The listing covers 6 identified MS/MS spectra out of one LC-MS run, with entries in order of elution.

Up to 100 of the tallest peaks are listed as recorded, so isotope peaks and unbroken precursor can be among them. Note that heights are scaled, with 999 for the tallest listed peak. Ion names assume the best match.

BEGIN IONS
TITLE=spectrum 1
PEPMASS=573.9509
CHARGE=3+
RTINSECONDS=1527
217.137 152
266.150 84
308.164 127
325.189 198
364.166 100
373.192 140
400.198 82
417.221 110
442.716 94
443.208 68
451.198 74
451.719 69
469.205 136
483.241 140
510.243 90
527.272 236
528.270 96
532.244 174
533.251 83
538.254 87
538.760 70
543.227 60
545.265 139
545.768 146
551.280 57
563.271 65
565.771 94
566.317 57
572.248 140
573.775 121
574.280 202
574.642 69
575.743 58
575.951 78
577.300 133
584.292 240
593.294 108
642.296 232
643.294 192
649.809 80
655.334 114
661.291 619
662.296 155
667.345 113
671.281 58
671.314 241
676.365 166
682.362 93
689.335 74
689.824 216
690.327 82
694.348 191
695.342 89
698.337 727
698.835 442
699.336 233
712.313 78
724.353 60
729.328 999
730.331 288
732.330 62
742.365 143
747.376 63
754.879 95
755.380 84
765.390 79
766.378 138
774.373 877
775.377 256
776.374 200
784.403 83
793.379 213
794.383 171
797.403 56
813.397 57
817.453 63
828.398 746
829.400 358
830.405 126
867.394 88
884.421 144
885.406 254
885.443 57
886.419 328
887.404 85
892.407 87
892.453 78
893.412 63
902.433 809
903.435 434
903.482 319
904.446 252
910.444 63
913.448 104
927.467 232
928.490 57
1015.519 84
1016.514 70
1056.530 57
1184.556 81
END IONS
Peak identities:
527.272: y4
642.296: y5
729.328: y6
828.398: y7
927.467: y8
1184.556: y10
649.809: y11^2+
698.337: y12^2+
754.879: y13^2+
325.189: b3
793.379: b7
892.453: b8
510.243: y4-17
910.444: y8-17
689.335: y12-18^2+
689.824: y12-17^2+
308.164: b3-17
765.390: a7
469.205: PNEQ internal
551.280: PLPNE internal
667.345: PNEQVV internal
528.270: y4 M+1
643.294: y5 M+1
690.327: y12-17^2+ M+1
698.835: y12^2+ M+1
699.336: y12^2+ M+2
730.331: y6 M+1
755.380: y13^2+ M+1
794.383: b7 M+1
829.400: y7 M+1
830.405: y7 M+2
Peptide: NPLPNEQVVSDQHSR (99%)
Backbone bonds with an ion: 9 of 14 | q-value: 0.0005 | Order not fixed by the main ion series: N1-P2, E6-Q7, Q12-R15

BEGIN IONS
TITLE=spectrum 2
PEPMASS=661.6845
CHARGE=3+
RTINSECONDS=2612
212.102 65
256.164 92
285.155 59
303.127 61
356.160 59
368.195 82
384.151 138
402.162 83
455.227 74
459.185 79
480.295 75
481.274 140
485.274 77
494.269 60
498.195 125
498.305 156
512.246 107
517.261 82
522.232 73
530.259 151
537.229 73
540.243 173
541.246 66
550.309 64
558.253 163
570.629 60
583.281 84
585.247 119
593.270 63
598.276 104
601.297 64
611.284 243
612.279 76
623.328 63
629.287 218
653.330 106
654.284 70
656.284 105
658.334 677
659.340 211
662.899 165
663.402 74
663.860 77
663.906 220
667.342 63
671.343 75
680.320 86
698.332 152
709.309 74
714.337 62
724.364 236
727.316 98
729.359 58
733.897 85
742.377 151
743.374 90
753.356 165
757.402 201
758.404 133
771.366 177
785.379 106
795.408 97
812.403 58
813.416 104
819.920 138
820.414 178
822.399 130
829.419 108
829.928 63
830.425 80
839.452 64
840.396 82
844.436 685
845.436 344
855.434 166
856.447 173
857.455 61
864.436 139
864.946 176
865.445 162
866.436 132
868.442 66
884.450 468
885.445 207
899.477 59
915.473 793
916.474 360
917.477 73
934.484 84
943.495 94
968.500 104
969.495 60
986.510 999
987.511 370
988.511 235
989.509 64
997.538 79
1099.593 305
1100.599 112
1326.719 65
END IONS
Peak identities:
498.305: y4
658.334: y5
757.402: y6
844.436: y7
915.473: y8
986.510: y9
1099.593: y10
1326.719: y13
663.860: y13^2+
864.436: y18^2+
256.164: b3
714.337: b9
771.366: b10
884.450: b11
997.538: b12
480.295: y4-18
481.274: y4-17
968.500: y9-18
733.897: y15-18^2+
819.920: y17-18^2+
820.414: y17-17^2+
855.434: y18-18^2+
753.356: b10-18
866.436: b11-18
743.374: a10
285.155: GVAG internal
659.340: y5 M+1
758.404: y6 M+1
845.436: y7 M+1
916.474: y8 M+1
917.477: y8 M+2
969.495: y9-18 M+1
987.511: y9 M+1
988.511: y9 M+2
989.509: y9 M+3
1100.599: y10 M+1
Peptide: VGVAGDSAGGLIAASVC[+57.0215]HTIK (99%)
Backbone bonds with an ion: 11 of 20 | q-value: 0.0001 | Order not fixed by the main ion series: V1-V3, A4-A8, H18-K21

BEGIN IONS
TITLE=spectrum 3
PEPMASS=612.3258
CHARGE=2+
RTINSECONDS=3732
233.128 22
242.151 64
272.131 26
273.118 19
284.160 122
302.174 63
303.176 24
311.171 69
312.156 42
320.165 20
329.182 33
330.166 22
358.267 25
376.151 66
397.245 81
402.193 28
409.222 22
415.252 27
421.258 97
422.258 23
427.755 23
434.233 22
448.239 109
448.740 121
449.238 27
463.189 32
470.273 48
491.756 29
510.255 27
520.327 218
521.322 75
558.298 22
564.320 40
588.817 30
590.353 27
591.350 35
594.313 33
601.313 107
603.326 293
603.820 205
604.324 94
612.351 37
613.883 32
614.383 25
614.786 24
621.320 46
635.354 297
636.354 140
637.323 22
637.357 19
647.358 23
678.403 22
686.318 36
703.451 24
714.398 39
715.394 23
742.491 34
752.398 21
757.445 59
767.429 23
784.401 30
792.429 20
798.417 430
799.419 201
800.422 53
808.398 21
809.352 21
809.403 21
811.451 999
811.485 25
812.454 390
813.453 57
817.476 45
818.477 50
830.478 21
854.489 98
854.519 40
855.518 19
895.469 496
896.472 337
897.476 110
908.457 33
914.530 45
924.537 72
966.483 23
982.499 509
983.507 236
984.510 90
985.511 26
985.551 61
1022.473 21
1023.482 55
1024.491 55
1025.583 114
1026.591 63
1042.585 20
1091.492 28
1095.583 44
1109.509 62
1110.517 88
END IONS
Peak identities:
421.258: y3
520.327: y4
635.354: y5
798.417: y6
895.469: y7
448.239: y7^2+
982.499: y8
491.756: y8^2+
1095.583: y9
242.151: b2
329.182: b3
311.171: b3-18
312.156: b3-17
686.318: b6-18
603.326: precursor-18^2+
603.820: precursor-17^2+
376.151: PYD internal
422.258: y3 M+1
448.740: y7^2+ M+1
449.238: y7^2+ M+2
604.324: precursor-17^2+ M+1
636.354: y5 M+1
637.357: y5 M+2
799.419: y6 M+1
800.422: y6 M+2
896.472: y7 M+1
897.476: y7 M+2
983.507: y8 M+1
984.510: y8 M+2
985.511: y8 M+3
Peptide: QLSPYDVFVR (99%)
Backbone bonds with an ion: 7 of 9 | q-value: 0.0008 | Order not fixed by the main ion series: F8-R10

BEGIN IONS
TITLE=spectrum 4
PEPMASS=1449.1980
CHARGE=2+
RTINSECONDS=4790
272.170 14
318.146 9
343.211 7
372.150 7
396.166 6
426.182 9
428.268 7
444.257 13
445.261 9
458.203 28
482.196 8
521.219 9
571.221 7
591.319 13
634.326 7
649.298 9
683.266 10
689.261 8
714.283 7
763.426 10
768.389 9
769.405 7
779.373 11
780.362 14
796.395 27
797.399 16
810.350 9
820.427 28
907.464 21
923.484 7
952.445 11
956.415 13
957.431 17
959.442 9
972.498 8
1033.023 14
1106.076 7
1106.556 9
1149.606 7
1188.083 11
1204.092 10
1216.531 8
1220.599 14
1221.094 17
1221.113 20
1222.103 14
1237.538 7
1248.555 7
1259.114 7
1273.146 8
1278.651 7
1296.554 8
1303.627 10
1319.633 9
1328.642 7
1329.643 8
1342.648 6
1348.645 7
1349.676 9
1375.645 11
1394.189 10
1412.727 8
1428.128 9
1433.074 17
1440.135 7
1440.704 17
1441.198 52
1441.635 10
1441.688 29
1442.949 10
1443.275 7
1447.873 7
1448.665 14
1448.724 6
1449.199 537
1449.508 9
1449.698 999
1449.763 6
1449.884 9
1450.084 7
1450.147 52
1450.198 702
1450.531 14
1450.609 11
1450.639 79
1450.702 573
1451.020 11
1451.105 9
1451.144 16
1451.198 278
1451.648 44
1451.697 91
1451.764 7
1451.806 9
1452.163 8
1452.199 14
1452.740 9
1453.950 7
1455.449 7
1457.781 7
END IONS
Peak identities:
272.170: y2
343.211: y3
444.257: y4
591.319: y5
820.427: y8
907.464: y9
1220.599: y22^2+
458.203: b4
796.395: b7
956.415: b8
1216.531: b10
1319.633: y24-17^2+
779.373: b7-17
1440.704: precursor-17^2+
1449.199: precursor^2+
797.399: b7 M+1
1221.094: y22^2+ M+1
1441.198: precursor-17^2+ M+1
1441.688: precursor-17^2+ M+2
1449.698: precursor^2+ M+1
Peptide: NQNTPQLC[+57.0215]PYGLYAEQLSGTAFTAPR (99%)
Backbone bonds with an ion: 10 of 25 | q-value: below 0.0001 | Order not fixed by the main ion series: N1-T4, P5-L7, P9-Y10, G11-L17, G19-A21, P25-R26

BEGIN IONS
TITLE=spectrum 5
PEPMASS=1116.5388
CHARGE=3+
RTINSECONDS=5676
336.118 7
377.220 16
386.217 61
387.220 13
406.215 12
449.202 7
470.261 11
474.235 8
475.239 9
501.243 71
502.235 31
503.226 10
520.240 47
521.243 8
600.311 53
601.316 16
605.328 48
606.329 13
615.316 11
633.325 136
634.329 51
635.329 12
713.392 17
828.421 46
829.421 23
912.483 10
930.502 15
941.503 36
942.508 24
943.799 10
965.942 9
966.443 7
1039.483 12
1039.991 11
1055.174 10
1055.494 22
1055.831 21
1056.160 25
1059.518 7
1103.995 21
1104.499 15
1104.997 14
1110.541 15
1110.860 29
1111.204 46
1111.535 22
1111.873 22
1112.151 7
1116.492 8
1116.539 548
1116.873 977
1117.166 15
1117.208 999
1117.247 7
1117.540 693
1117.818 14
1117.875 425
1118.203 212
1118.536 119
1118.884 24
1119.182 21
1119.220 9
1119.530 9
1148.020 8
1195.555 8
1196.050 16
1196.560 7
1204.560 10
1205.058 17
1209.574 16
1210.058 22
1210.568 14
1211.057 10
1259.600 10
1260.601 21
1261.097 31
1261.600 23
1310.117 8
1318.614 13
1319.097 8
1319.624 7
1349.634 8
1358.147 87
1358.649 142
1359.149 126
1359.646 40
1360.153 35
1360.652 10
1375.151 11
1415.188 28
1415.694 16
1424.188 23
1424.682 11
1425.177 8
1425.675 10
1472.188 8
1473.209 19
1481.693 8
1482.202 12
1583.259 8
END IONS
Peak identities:
386.217: y3
501.243: y4
600.311: y5
713.392: y6
828.421: y7
941.503: y8
1209.574: y20^2+
1358.147: y23^2+
1472.188: y25^2+
520.240: b5
633.325: b6
930.502: b9
965.942: b17^2+
1039.483: b18^2+
1103.995: b19^2+
1260.601: b22^2+
1424.188: b25^2+
1481.693: b26^2+
1349.634: y23-17^2+
502.235: b5-18
615.316: b6-18
912.483: b9-18
1415.188: b25-18^2+
1473.209: b26-17^2+
605.328: a6
1110.541: precursor-18^3+
1110.860: precursor-17^3+
1116.539: precursor^3+
336.118: GYD internal
449.202: LGYD internal
387.220: y3 M+1
521.243: b5 M+1
601.316: y5 M+1
606.329: a6 M+1
634.329: b6 M+1
635.329: b6 M+2
829.421: y7 M+1
942.508: y8 M+1
966.443: b17^2+ M+1
1039.991: b18^2+ M+1
1104.499: b19^2+ M+1
1104.997: b19^2+ M+2
1111.204: precursor-17^3+ M+1
1111.535: precursor-17^3+ M+2
1111.873: precursor-17^3+ M+3
1116.873: precursor^3+ M+1
1117.208: precursor^3+ M+2
1117.540: precursor^3+ M+3
1261.097: b22^2+ M+1
1261.600: b22^2+ M+2
1358.649: y23^2+ M+1
1359.149: y23^2+ M+2
1359.646: y23^2+ M+3
1415.694: b25-18^2+ M+1
1424.682: b25^2+ M+1
1425.177: b25^2+ M+2
1425.675: b25^2+ M+3
1482.202: b26^2+ M+1
Peptide: ALGYDLPTVDDNQRDEQFESILDIVDPNR (99%)
Backbone bonds with an ion: 13 of 28 | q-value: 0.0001 | Order not fixed by the main ion series: A1-Y4, P7-V9, D10-Q17, S20-I21, P27-R29

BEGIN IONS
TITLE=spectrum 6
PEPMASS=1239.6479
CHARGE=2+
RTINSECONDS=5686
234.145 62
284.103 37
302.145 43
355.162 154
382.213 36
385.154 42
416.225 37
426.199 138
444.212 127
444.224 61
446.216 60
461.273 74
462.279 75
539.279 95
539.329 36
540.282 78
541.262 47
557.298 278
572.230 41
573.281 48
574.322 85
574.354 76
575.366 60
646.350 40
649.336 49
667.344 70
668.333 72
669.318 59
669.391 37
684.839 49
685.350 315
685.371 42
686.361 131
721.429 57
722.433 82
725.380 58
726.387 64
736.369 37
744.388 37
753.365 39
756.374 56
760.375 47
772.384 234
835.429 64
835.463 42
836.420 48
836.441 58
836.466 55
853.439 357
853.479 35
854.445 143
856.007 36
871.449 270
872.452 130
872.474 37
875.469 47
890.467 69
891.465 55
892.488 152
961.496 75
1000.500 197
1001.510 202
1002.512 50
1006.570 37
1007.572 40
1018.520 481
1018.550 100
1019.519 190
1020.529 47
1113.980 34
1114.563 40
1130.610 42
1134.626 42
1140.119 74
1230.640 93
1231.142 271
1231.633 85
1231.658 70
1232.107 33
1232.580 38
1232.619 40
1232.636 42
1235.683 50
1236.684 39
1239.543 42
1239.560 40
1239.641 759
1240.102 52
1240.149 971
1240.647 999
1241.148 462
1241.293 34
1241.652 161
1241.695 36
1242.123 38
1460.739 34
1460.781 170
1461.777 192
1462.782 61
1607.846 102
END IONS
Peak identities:
234.145: y2
461.273: y4
574.354: y5
721.429: y6
835.463: y7
892.488: y8
1134.626: y10
1235.683: y11
1460.781: y13
1607.846: y14
961.496: y17^2+
444.212: b5
557.298: b6
685.350: b7
772.384: b8
871.449: b9
1018.520: b10
875.469: y8-17
1130.610: y21-18^2+
355.162: b4-18
426.199: b5-18
539.279: b6-18
667.344: b7-18
668.333: b7-17
853.439: b9-18
1000.500: b10-18
1001.510: b10-17
744.388: a8
1230.640: precursor-18^2+
1231.142: precursor-17^2+
1239.641: precursor^2+
854.445: b9-18 M+1
872.452: b9 M+1
1002.512: b10-17 M+1
1019.519: b10 M+1
1020.529: b10 M+2
1236.684: y11 M+1
1240.149: precursor^2+ M+1
1240.647: precursor^2+ M+2
1241.148: precursor^2+ M+3
1461.777: y13 M+1
1462.782: y13 M+2
Peptide: EATAALQSVFPQTELGNFLNLSK (99%)
Backbone bonds with an ion: 14 of 22 | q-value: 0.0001 | Order not fixed by the main ion series: E1-A5, P11-Q12, E14-L15, N20-L21, S22-K23

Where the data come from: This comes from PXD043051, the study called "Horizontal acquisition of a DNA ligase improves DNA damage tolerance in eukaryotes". The sample derives from Adineta vaga. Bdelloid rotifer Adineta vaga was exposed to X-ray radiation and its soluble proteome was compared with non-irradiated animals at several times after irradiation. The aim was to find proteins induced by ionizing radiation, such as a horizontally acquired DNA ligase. Experimental condition: material: whole animal soluble protein extract. The sample was digested using trypsin. The mass spectrometer used for acquisition was timsTOF Pro.